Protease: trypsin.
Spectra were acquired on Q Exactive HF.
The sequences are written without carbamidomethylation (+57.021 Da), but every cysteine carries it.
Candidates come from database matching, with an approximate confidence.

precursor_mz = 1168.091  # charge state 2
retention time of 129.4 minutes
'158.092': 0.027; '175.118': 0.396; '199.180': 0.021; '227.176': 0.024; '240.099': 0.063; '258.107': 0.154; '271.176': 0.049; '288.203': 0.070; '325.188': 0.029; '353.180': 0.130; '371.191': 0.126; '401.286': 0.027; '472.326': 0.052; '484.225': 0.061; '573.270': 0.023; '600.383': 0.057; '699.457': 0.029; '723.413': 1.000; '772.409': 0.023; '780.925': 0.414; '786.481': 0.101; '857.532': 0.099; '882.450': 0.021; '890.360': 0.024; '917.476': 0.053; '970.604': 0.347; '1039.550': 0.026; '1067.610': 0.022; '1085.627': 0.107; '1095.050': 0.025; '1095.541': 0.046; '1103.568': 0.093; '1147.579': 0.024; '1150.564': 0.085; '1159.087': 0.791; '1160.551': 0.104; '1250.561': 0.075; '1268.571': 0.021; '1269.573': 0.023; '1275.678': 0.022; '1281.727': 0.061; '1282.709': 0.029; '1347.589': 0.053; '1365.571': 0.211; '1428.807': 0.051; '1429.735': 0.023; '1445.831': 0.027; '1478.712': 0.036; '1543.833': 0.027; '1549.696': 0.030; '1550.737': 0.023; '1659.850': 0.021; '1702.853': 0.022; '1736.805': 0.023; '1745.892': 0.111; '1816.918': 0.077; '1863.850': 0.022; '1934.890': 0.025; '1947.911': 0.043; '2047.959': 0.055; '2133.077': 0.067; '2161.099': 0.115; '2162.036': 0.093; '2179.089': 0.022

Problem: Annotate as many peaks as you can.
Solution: {"175.118": "y1 +R", "288.203": "y2 +L", "401.286": "y3 +L", "472.326": "y4 +A", "600.383": "y5 +Q", "699.457": "y6 +V", "786.481": "y7 +S", "857.532": "y8 +A", "970.604": "y9 +L", "1085.627": "y10 +D", "1445.831": "y13 +FGR", "723.413": "y13++", "780.925": "y14++ +D", "917.476": "y17++ +ASD", "1039.550": "y19++ +LM", "1103.568": "y20++ +Q", "258.107": "b2 +EQ", "371.191": "b3 +L", "573.270": "b5 +MA", "890.360": "b8 +SDD", "1250.561": "b11 +FGR", "1365.571": "b12 +D", "1549.696": "b14 +LA", "1863.850": "b17 +SVQ", "1934.890": "b18 +A", "2047.959": "b19 +L", "158.092": "y1-NH3", "271.176": "y2-NH3", "1067.610": "y10-H2O", "1281.727": "y12-NH3", "1428.807": "y13-NH3", "1543.833": "y14-NH3", "772.409": "y14-NH3++", "1745.892": "y16-NH3", "1816.918": "y17-NH3", "1095.050": "y20-NH3++", "240.099": "b2-H2O", "353.180": "b3-H2O", "484.225": "b4-H2O", "1159.087": "parent-H2O++", "199.180": "int(LL-CO)", "227.176": "int(LL)"}

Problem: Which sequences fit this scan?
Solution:
- EQLMASDDFGRDLASVQALLR: 0.99